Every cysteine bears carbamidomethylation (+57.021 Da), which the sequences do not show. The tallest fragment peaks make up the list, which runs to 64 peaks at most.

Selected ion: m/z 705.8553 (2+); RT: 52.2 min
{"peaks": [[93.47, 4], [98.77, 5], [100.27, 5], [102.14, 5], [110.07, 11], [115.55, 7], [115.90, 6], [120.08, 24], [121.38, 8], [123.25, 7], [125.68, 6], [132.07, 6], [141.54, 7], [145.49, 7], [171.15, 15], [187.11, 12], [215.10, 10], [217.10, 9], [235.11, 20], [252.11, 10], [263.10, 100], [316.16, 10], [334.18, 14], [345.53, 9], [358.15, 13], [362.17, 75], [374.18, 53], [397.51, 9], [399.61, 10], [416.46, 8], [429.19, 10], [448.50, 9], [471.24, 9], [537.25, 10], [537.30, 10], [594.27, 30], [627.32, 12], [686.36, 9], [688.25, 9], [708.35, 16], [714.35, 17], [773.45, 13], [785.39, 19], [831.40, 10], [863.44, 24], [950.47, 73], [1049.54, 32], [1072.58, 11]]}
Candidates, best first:
  FDVVSGVIGYHAF (99%)
PTMs: none
Formula: C68H95N15O18
Error: -1.3 ppm
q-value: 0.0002
Neutral mass: 1409.696 Da
Termini: one end was not made by the enzyme
Identified fragments:
| m/z | ion |
|---|---|
| 263.10 | b2 |
| 362.17 | b3 |
| 950.47 | y9 |
| 374.18 | y3 |
| 1049.54 | y10 |
| 594.27 | y5 |
| 863.44 | y8 |
| 120.08 | Imm-F |
| 235.11 | a2 |
| 334.18 | a3 |
| 358.15 | internal-GYH |
| 187.11 | internal-VS |
| 110.07 | Imm-H |
| 537.25 | y4 |
| 215.10 | internal-DV |
| 429.19 | internal-GYHA |
| 471.24 | internal-IGYH |

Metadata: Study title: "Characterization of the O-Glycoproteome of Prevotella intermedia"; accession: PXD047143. Source organism: Prevotella intermedia ATCC 25611 = DSM 20706. Cells lysed and fractionated; SDS-PAGE into 12 gel segments, in-gel trypsin digestion; Dionex UHPLC with Orbitrap Fusion Lumos, FAIMS, HCD/CID/ETD/EThcD. Experimental condition: strain: ATCC 25611. Digestion protease: trypsin. The instrument used was Orbitrap Fusion Lumos.